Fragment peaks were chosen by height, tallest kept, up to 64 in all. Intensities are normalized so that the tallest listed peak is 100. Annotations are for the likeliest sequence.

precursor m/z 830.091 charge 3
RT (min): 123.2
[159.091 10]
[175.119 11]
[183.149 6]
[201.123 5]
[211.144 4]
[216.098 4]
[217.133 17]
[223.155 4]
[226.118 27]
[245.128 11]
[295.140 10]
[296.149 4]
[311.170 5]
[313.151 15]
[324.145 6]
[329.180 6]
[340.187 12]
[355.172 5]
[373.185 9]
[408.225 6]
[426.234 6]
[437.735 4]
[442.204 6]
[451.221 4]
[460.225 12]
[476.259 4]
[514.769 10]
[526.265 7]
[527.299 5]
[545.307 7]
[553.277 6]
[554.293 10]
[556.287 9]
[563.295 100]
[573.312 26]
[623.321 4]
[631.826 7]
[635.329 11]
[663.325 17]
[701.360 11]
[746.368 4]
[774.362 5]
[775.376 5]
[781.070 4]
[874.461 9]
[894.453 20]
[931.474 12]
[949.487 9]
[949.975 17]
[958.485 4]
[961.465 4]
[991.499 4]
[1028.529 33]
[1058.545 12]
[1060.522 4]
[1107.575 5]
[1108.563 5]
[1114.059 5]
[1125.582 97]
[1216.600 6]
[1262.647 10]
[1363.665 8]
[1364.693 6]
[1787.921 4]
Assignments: 175.119 y1 | 476.259 y4 | 874.461 y8 | 437.735 y8(2+) | 931.474 y9 | 1028.529 y10 | 514.769 y10(2+) | 1125.582 y11 | 563.295 y11(2+) | 1262.647 y12 | 631.826 y12(2+) | 1787.921 y16 | 894.453 y16(2+) | 1058.545 y19(2+) | 781.070 y21(3+) | 245.128 b2 | 373.185 b3 | 460.225 b4 | 573.312 b5 | 701.360 b6 | 1363.665 b11 | 958.485 b17(2+) | 1108.563 y11-NH3 | 623.321 y12-NH3(2+) | 1114.059 y20-NH3(2+) | 355.172 b3-H2O | 442.204 b4-H2O | 556.287 b5-NH3 | 949.487 b17-H2O(2+) | 949.975 b17-NH3(2+) | 217.133 a2 | 545.307 a5 | 183.149 internal-PL-CO | 201.123 internal-SI | 211.144 internal-PL | 216.098 internal-QS | 226.118 internal-PQ | 295.140 internal-PQS-H2O | 296.149 internal-WH-CO | 311.170 internal-QSI-H2O | 313.151 internal-PQS | 324.145 internal-WH | 329.180 internal-QSI | 340.187 internal-PLE | 426.234 internal-PQSI | 526.265 internal-PLEW | 553.277 internal-PPGPGF | 554.293 internal-PQSIQ | 663.325 internal-PLEWH | 159.091 immonium W
First choice: FPQSIQPLEWHPPGPGFPPGFR
P(correct): 99%
Next best: none close
Mods: none; Elemental formula: C121H166N30O28; Calculated monoisotopic mass: 2487.2488 Da; Explained intensity: 90%; Bonds covered: 14 of 21; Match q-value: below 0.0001; Source protein: Oxidoreductase, FAD-binding protein (SPOA0208, Q5LL21); Order not fixed by the main ion series: P7-W10, P15-F17, P19-F21

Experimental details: Species listed for the study: Alteromonas macleodii and Ruegeria pomeroyi DSS-3. Recorded for this sample: strain: DSS-3; material: cells; medium: glucose + acetate. Peptides were produced with trypsin as the protease. Note that the instrument was Orbitrap Fusion.